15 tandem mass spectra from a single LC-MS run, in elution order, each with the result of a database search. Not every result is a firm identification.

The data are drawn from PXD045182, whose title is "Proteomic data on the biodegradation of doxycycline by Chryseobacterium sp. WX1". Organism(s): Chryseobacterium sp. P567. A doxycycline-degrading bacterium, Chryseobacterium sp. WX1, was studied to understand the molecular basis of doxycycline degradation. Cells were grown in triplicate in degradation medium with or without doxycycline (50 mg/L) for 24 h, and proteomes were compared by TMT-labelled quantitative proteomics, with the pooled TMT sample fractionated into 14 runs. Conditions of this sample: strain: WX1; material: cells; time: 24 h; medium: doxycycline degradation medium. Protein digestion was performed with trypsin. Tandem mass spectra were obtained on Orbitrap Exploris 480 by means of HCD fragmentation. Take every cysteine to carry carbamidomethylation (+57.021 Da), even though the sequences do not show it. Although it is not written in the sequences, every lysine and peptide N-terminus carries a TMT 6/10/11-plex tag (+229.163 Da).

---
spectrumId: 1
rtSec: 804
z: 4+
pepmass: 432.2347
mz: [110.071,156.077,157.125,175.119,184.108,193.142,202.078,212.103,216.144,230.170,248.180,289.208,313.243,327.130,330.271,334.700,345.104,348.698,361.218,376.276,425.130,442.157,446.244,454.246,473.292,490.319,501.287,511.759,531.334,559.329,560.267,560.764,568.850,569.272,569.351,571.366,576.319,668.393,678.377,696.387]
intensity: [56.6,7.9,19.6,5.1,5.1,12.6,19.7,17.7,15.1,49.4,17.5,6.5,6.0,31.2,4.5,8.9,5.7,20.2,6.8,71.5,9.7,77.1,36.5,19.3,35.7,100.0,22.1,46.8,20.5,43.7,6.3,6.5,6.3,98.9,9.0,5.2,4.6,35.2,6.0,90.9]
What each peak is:
- y1, 376.276
- y2, 490.319
- b2, 446.244
- b3, 559.329
- b4, 696.387
- b4^2, 348.698
- b6^2, 454.246
- b7^2, 511.759
- b8^2, 569.272
- y2-NH3, 473.292
- b4-H2O, 678.377
- b8-H2O^2, 560.267
- b8-NH3^2, 560.764
- a1, 289.208
- a3, 531.334
- a4, 668.393
- PN-CO internal, 184.108
- PN internal, 212.103
- PND internal, 327.130
- NDD internal, 345.104
- PNDD internal, 442.157
- imm(H), 110.071
- whole tag, 230.170
ID: SEIHPNDDVNK 0.99
Modified residues: only the fixed ones; Elemental formula: C68[13C]8H122N18[15N]2O25; Error: -0.1 ppm; Matched intensity: 83%

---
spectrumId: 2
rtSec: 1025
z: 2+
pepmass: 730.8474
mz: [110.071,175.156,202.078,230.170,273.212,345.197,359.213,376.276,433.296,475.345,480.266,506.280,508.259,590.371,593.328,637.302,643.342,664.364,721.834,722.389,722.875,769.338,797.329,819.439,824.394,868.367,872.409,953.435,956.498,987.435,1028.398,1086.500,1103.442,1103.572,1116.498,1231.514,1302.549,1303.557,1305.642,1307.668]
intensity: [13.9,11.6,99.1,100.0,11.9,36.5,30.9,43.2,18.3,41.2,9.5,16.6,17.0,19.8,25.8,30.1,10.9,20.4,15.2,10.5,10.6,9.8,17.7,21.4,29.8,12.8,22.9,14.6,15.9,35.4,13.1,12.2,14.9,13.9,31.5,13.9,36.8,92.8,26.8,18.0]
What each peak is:
- y1, 376.276
- y2, 433.296
- y3, 593.328
- y4, 664.364
- y5, 824.394
- y6, 953.435
- y7, 1116.498
- b1, 345.197
- b2, 508.259
- b3, 637.302
- b4, 797.329
- b5, 868.367
- b6, 1028.398
- a2, 480.266
- a4, 769.338
- whole tag, 230.170
ID: DYECACGK 0.99
Modified residues: only the fixed ones; Elemental formula: C55[13C]8H99N13[15N]2O20S2; Error: -2.7 ppm; Matched intensity: 41%

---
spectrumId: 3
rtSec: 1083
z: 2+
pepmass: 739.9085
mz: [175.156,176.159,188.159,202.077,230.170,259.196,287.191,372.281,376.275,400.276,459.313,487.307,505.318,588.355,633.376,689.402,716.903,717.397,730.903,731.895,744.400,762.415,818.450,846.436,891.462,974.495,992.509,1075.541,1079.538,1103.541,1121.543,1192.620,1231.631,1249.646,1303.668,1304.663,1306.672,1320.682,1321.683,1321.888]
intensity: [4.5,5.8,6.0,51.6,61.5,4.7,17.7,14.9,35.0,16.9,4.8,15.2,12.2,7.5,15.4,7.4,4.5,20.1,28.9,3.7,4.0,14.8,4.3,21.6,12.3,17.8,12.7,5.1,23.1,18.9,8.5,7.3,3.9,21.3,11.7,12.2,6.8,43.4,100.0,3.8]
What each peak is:
- y1, 376.275
- y2, 505.318
- y3, 633.376
- y4, 762.415
- y5, 891.462
- y6, 992.509
- y7, 1079.538
- y8, 1192.620
- b1, 287.191
- b2, 400.276
- b3, 487.307
- b4, 588.355
- b5, 717.397
- b6, 846.436
- b7, 974.495
- b8, 1103.541
- a1, 259.196
- a2, 372.281
- a3, 459.313
- a5, 689.402
- a6, 818.450
- a8, 1075.541
- prec-H2O^2, 730.903
- whole tag, 230.170
ID: GLSTEEQEK 0.99
Modified residues: only the fixed ones; Elemental formula: C57[13C]8H109N13[15N]2O23; Error: -0.4 ppm; Matched intensity: 58%

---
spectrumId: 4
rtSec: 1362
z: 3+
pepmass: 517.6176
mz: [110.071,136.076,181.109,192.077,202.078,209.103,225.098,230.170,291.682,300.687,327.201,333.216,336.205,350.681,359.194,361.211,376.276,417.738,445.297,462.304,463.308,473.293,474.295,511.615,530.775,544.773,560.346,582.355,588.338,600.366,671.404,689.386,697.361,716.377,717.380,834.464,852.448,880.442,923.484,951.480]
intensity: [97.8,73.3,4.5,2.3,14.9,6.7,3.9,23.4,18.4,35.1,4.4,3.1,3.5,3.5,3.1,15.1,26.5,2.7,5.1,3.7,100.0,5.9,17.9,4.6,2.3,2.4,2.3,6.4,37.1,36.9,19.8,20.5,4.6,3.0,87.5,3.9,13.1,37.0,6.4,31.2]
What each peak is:
- y1, 376.276
- y2, 463.308
- y3, 600.366
- y3^2, 300.687
- y4, 671.404
- y4^2, 336.205
- y5, 834.464
- y5^2, 417.738
- b1, 361.211
- b2, 474.295
- b3, 588.338
- b4, 717.380
- b5, 880.442
- b6, 951.480
- b7^2, 544.773
- y2-H2O, 445.297
- y3-H2O, 582.355
- y3-H2O^2, 291.682
- y4-H2O^2, 327.201
- a1, 333.216
- a3, 560.346
- a4, 689.386
- a5, 852.448
- a6, 923.484
- prec-H2O^3, 511.615
- AH-CO internal, 181.109
- AH internal, 209.103
- HS internal, 225.098
- imm(H), 110.071
- imm(Y), 136.076
- whole tag, 230.170
ID: MLNEYAHSK 0.99
Modified residues: only the fixed ones; Elemental formula: C63[13C]8H113N15[15N]2O19S; Error: -1.2 ppm; Matched intensity: 95%

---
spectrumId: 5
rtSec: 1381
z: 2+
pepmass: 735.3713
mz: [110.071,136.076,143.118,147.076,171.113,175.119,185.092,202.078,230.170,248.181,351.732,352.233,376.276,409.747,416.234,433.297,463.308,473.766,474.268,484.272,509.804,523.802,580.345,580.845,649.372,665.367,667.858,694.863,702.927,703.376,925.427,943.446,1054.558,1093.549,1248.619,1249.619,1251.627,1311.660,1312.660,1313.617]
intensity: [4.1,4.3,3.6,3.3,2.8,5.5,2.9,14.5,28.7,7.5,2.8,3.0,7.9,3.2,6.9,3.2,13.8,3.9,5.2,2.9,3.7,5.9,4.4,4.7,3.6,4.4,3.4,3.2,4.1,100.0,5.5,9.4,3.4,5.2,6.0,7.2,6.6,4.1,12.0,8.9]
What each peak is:
- y1, 175.119
- b7, 925.427
- imm(Y), 136.076
- whole tag, 230.170
ID: GMAGYSELQER 0.60 / M(+15.99)GNWASDSK 0.10

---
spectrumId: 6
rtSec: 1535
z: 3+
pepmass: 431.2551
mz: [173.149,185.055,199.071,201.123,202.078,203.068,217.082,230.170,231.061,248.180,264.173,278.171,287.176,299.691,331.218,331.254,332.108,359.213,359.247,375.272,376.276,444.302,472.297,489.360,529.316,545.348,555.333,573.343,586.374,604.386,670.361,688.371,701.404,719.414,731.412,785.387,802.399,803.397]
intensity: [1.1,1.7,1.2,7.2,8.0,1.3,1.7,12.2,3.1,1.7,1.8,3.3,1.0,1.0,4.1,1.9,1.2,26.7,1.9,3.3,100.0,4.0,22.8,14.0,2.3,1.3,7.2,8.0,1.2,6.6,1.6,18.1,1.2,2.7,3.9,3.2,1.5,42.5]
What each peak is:
- y1, 376.276
- y2, 489.360
- y3, 604.386
- y4, 719.414
- b1, 359.213
- b2, 472.297
- b3, 573.343
- b4, 688.371
- b5, 803.397
- y1-NH3, 359.247
- y3-H2O, 586.374
- y4-H2O, 701.404
- b3-H2O, 555.333
- b4-H2O, 670.361
- b5-H2O, 785.387
- a1, 331.218
- a2, 444.302
- a3, 545.348
- TD-H2O internal, 199.071
- DD-CO internal, 203.068
- TD internal, 217.082
- DD internal, 231.061
- TDD internal, 332.108
- whole tag, 230.170
ID: ELTDDIK 0.99
Modified residues: only the fixed ones; Elemental formula: C51[13C]8H100N10[15N]2O19; Error: -0.2 ppm; Matched intensity: 88%

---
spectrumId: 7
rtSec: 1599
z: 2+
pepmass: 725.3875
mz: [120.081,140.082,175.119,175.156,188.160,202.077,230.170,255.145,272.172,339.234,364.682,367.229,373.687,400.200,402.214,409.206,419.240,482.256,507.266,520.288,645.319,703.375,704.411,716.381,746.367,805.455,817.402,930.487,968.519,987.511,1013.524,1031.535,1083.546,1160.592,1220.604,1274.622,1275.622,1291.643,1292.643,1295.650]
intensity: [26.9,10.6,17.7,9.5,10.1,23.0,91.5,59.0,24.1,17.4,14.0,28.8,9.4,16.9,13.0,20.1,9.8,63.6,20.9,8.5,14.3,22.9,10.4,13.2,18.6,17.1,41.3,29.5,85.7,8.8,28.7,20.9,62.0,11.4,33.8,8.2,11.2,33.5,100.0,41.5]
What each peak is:
- y1, 175.119
- y2, 272.172
- y3, 419.240
- y4, 520.288
- y6, 704.411
- y7, 805.455
- y8, 968.519
- y9, 1083.546
- b1, 367.229
- b2, 482.256
- b3, 645.319
- b4, 746.367
- b5, 817.402
- b5^2, 409.206
- b6, 930.487
- b7, 1031.535
- y2-NH3, 255.145
- y3-NH3, 402.214
- b5-H2O^2, 400.200
- b7-H2O, 1013.524
- b7-H2O^2, 507.266
- b8-H2O, 1160.592
- a1, 339.234
- prec-H2O^2, 716.381
- imm(F), 120.081
- whole tag, 230.170
ID: HDYTALTFPR 0.99
Modified residues: only the fixed ones; Elemental formula: C64[13C]4H101N16[15N]O18; Error: -0.7 ppm; Matched intensity: 70%

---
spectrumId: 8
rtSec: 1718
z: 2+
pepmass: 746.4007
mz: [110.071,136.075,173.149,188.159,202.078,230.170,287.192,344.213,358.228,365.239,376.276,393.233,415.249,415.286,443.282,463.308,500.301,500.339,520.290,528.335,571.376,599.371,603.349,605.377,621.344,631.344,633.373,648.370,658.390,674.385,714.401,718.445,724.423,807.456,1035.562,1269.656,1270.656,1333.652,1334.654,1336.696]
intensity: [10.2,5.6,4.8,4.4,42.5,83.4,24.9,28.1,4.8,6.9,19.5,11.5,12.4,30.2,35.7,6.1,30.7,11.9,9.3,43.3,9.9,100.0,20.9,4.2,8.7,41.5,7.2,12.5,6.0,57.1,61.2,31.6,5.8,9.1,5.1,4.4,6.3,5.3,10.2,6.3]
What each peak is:
- y1, 376.276
- y5, 724.423
- b1, 393.233
- b3, 621.344
- y6-CH4SO, 807.456
- y8-CH4SO, 1035.562
- a1, 365.239
- prec-CH4SO^2, 714.401
- imm(Y), 136.075
- whole tag, 230.170
ID: YLDM(+15.99)GSGFK 0.90
Modified residues: oxidation on M4; Elemental formula: C62[13C]8H108N12[15N]2O19S; Error: +1.6 ppm; Matched intensity: 26%

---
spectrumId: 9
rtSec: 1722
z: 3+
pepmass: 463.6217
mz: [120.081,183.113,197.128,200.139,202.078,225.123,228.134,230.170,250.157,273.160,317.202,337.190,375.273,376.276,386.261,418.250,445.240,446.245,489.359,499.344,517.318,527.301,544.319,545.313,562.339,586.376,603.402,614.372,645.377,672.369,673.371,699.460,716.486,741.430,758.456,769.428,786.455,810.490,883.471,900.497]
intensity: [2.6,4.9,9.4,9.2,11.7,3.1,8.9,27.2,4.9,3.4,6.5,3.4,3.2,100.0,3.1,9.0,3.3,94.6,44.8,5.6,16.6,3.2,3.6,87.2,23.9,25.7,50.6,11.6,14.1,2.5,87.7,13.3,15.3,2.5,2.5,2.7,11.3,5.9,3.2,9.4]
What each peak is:
- y1, 376.276
- y2, 489.359
- y3, 603.402
- y4, 716.486
- b1, 317.202
- b2, 446.245
- b3, 545.313
- b4, 673.371
- b5, 786.455
- b6, 900.497
- y3-NH3, 586.376
- y4-NH3, 699.460
- b3-H2O, 527.301
- b5-NH3, 769.428
- b6-NH3, 883.471
- a2, 418.250
- a3, 517.318
- a4, 645.377
- a5, 758.456
- VQ-CO internal, 200.139
- VQ internal, 228.134
- whole tag, 230.170
ID: SEVQLNIK 0.99
Modified residues: only the fixed ones; Elemental formula: C56[13C]8H111N13[15N]2O18; Error: -0.6 ppm; Matched intensity: 86%

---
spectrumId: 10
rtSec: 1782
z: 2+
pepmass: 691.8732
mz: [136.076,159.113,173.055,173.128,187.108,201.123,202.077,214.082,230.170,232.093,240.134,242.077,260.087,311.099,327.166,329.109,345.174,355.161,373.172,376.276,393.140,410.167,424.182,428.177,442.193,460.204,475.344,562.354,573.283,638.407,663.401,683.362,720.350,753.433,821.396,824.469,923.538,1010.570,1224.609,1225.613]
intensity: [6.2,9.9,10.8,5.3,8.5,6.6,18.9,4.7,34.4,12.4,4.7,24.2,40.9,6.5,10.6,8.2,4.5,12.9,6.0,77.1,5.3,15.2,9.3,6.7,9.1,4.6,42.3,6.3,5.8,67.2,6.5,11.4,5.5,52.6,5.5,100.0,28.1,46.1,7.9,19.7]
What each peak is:
- y1, 376.276
- y2, 562.354
- y3, 663.401
- b3, 573.283
- b4, 720.350
- b5, 821.396
- prec-NH3^2, 683.362
- whole tag, 230.170
ID: DNNFTWK 0.90
Modified residues: only the fixed ones; Elemental formula: C58[13C]8H97N13[15N]2O17; Error: -5.6 ppm; Matched intensity: 20%

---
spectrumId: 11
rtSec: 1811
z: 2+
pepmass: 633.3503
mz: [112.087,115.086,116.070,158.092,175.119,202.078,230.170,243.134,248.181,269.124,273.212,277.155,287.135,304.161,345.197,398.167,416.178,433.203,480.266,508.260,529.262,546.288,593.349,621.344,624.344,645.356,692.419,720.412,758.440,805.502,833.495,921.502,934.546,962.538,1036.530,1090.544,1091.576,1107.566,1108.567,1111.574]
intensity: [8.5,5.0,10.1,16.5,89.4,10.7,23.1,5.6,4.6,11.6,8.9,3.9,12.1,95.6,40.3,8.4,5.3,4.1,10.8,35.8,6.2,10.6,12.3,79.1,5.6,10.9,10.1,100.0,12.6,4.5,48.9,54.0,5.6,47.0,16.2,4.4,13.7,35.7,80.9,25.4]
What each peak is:
- y1, 175.119
- y2, 304.161
- y3, 433.203
- y4, 546.288
- y5, 645.356
- y6, 758.440
- y7, 921.502
- b1, 345.197
- b2, 508.260
- b3, 621.344
- b4, 720.412
- b5, 833.495
- b6, 962.538
- b7, 1091.576
- y1-NH3, 158.092
- y2-NH3, 287.135
- y3-NH3, 416.178
- y4-NH3, 529.262
- a2, 480.266
- a3, 593.349
- a4, 692.419
- a5, 805.502
- a6, 934.546
- prec-H2O^2, 624.344
- LE internal, 243.134
- YL internal, 277.155
- imm(R-NH3), 112.087
- whole tag, 230.170
ID: DYLVLEER 0.99
Modified residues: only the fixed ones; Elemental formula: C54[13C]4H93N12[15N]O18; Error: -0.4 ppm; Matched intensity: 78%

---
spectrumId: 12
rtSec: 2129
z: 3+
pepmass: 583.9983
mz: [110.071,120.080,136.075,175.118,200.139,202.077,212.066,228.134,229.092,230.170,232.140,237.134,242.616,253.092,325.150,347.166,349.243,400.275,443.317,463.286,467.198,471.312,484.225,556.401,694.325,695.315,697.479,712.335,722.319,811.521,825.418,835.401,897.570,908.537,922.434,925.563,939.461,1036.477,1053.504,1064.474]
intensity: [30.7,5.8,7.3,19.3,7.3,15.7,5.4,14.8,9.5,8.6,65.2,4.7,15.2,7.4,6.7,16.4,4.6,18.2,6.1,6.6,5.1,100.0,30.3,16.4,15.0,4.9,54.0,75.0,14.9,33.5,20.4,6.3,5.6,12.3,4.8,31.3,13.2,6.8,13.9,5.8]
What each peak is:
- y1, 175.118
- y2, 232.140
- y3, 347.166
- y4, 484.225
- y4^2, 242.616
- y6, 712.335
- y7, 825.418
- y8, 939.461
- y9, 1053.504
- b2, 400.275
- b3, 471.312
- b5, 697.479
- b6, 811.521
- b7, 925.563
- y4-NH3, 467.198
- y6-H2O, 694.325
- y6-NH3, 695.315
- y8-NH3, 922.434
- y9-NH3, 1036.477
- b7-NH3, 908.537
- a3, 443.317
- a7, 897.570
- LN-CO internal, 200.139
- LN internal, 228.134
- NN internal, 229.092
- VH internal, 237.134
- HD internal, 253.092
- imm(H), 110.071
- whole tag, 230.170
ID: GLAILNNIEVHDGR 0.99
Modified residues: only the fixed ones; Elemental formula: C73[13C]4H129N22[15N]O23; Error: -0.3 ppm; Matched intensity: 87%

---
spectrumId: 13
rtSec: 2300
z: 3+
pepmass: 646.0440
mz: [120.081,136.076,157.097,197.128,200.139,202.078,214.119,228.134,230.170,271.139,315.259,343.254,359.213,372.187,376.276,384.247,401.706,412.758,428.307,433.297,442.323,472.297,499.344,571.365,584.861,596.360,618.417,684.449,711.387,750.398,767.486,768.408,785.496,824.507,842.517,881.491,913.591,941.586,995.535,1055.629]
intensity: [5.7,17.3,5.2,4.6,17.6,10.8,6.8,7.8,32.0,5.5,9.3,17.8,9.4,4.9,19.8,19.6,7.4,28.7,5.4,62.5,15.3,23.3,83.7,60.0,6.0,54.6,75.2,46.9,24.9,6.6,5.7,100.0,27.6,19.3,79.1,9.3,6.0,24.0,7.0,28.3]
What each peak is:
- y1, 376.276
- y2, 433.297
- y3, 596.360
- y4, 711.387
- y5, 768.408
- y6, 881.491
- y7, 995.535
- b1, 359.213
- b2, 472.297
- b3, 571.365
- b4, 684.449
- b5, 785.496
- b6, 842.517
- b7, 941.586
- b8, 1055.629
- y5-H2O, 750.398
- b5-H2O, 767.486
- b6-H2O, 824.507
- a7, 913.591
- GV internal, 157.097
- NI-CO internal, 200.139
- VN internal, 214.119
- NI internal, 228.134
- GVN internal, 271.139
- TGVN internal, 372.187
- imm(Y), 136.076
- whole tag, 230.170
ID: EIVLTGVNIGDYGK 0.99
Modified residues: only the fixed ones; Elemental formula: C82[13C]8H148N18[15N]2O26; Error: +1.0 ppm; Matched intensity: 71%

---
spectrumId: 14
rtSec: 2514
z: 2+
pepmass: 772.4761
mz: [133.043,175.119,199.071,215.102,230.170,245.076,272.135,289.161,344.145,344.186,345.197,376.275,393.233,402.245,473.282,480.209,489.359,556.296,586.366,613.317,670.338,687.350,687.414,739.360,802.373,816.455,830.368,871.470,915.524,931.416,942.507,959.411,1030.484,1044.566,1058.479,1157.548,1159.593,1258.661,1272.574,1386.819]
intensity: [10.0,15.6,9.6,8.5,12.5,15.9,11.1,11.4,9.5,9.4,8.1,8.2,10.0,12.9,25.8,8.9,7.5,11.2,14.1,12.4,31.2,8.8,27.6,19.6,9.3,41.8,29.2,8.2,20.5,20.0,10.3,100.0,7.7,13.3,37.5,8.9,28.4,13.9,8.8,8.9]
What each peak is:
- y1, 376.275
- y2, 489.359
- b1, 345.197
- b4, 687.350
- b6, 871.470
- b7, 942.507
- whole tag, 230.170
ID: DVNELAAILK 0.90
Modified residues: only the fixed ones; Elemental formula: C64[13C]8H124N14[15N]2O20; Error: -0.7 ppm; Matched intensity: 9%
Likely co-fragmented peptide: YYGGCEVVDEVETLAINR (3+, m/z 772.72): y1 175.119, y2 289.161, y3 402.245, y4 473.282, b2 556.296, y5 586.366, b3 613.317, b4 670.338, y6 687.414, y7 816.455, b5 830.368, y8 915.524, b6 959.411, y9 1044.566, b7 1058.479, b8 1157.548, y10 1159.593, y11 1258.661, b9 1272.574

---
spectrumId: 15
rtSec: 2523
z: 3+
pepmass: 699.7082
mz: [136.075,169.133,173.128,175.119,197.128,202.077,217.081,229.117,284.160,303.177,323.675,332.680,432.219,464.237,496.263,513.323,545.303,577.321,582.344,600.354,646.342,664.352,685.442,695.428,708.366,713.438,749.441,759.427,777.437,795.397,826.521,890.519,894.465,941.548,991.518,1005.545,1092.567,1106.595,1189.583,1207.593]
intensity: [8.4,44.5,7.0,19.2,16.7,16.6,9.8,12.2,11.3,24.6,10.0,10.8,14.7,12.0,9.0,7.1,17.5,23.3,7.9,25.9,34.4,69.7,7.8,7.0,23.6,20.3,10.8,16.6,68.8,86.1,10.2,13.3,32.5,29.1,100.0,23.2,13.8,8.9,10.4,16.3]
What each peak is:
- y1, 175.119
- y3, 303.177
- y4, 432.219
- y5, 545.303
- y6, 708.366
- y7, 795.397
- y8, 894.465
- y9, 991.518
- y9^2, 496.263
- y10, 1092.567
- y11, 1207.593
- b2, 464.237
- b3, 577.321
- b4, 664.352
- b5, 777.437
- b6, 890.519
- b7, 1005.545
- b8, 1106.595
- y11-H2O, 1189.583
- b3-CH4SO, 513.323
- b4-CH4SO, 600.354
- b4-H2O, 646.342
- b5-CH4SO, 713.438
- b5-H2O, 759.427
- b6-CH4SO, 826.521
- b7-CH4SO, 941.548
- a5, 749.441
- PV-CO internal, 169.133
- PV internal, 197.128
- DT internal, 217.081
- LD internal, 229.117
- PVS internal, 284.160
- imm(Y), 136.075
ID: M(+15.99)SLSILDTPVSYLEGAR 0.99
Modified residues: oxidation on M1; Elemental formula: C89[13C]4H154N21[15N]O30S; Error: +0.1 ppm; Matched intensity: 93%